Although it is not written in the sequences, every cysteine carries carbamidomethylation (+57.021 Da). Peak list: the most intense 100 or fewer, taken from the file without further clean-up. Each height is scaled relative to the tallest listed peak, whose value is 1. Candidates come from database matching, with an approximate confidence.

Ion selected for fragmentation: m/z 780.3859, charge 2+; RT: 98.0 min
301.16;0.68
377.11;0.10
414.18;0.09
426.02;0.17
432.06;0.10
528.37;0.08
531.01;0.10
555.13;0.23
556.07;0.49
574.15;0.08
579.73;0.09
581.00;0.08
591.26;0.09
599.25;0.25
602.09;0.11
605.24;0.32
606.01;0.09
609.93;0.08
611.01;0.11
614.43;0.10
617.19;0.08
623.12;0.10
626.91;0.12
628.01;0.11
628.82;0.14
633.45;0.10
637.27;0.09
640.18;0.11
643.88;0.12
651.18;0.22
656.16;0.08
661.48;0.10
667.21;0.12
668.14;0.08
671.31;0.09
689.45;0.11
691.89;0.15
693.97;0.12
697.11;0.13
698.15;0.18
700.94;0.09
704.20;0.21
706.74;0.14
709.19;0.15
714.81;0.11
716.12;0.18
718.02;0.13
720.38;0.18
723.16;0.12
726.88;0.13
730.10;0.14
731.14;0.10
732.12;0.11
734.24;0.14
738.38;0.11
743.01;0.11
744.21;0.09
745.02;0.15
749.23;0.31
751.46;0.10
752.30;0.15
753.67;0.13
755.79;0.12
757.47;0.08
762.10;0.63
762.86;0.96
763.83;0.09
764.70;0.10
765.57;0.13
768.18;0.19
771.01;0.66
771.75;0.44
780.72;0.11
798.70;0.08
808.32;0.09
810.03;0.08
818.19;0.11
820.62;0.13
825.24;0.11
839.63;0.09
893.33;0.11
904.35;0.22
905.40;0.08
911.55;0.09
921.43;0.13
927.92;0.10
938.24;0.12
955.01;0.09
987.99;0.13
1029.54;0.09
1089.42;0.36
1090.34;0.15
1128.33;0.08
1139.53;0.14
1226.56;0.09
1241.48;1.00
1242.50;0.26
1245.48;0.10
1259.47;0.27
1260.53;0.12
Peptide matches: {"QDAGVGQWIDLMAR": "fairly high"}
Elemental formula: C67H106N20O21S
Precursor mass error: +0.7 ppm
Bond coverage: 5 of 13
Source protein: Cardiolipin synthase A (clsA, Q8XCC6)
Protein positions: 250-263
Explained peaks: precursor-H2O++ 771.01; y9 1089.42; y5 605.24; y7 904.35; y9 13C 1090.34; b8-NH3 825.24; y11 1245.48; y3 377.11; y7 13C 905.40; b7 656.16

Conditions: This sample is of Escherichia coli origin. Sample details: method: C18 nanoLC, Orbitrap Fusion Lumos, positive mode, DDA CID. Protein cleavage by trypsin. Fragmentation mode: CID. Fragment tolerance: 0.5 m/z.